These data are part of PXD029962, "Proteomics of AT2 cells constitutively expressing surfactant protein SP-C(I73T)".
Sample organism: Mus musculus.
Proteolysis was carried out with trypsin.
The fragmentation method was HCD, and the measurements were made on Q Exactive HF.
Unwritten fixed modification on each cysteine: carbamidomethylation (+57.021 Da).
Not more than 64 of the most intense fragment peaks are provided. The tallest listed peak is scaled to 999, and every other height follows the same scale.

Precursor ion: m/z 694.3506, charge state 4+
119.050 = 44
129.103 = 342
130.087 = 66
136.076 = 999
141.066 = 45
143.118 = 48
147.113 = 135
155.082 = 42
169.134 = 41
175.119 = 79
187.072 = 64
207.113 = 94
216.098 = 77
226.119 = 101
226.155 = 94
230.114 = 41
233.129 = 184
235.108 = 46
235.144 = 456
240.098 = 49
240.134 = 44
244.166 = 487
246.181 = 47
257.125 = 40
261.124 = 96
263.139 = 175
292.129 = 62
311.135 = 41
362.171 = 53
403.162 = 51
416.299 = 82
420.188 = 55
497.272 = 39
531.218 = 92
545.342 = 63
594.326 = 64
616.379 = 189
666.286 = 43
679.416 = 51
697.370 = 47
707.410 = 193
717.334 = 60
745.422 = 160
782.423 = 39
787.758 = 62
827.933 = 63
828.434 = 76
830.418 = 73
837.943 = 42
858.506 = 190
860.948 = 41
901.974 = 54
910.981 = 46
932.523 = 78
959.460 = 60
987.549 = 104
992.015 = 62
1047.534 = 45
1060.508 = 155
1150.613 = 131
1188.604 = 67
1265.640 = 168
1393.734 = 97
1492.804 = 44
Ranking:
  VYADSQQYQQAVKDYELEAEKLR (very strong, 99%)
Precursor mass error: +6.3 ppm | Share of listed intensity explained: 53% | Backbone bonds with an ion: 14 of 22 | Source protein: Periplakin (Ppl, Q9R269) | Location: 785-807 | Neutral mass: 2773.373 Da | Order not shown by the fragments: V1-Y2, A3-Q7, Y8-Q10, K21-L22
Fragment ions:
136.076: Imm-Y
175.119: y(1)
187.072: int AD
207.113: int YA-CO
216.098: int SQ
235.108: int YA
235.144: a(2)
257.125: int QQ
263.139: b(2)
292.129: int QY
416.299: y(3)
420.188: int QQY
545.342: y(4)
616.379: y(5)
697.370: y(11)²⁺
745.422: y(6)
782.423: y(13)²⁺
837.943: y(14)-NH3²⁺
858.506: y(7)
901.974: y(15)-NH3²⁺
987.549: y(8)
992.015: y(16)²⁺
1047.534: y(17)-NH3²⁺
1150.613: y(9)
1265.640: y(10)
1393.734: y(11)
1492.804: y(12)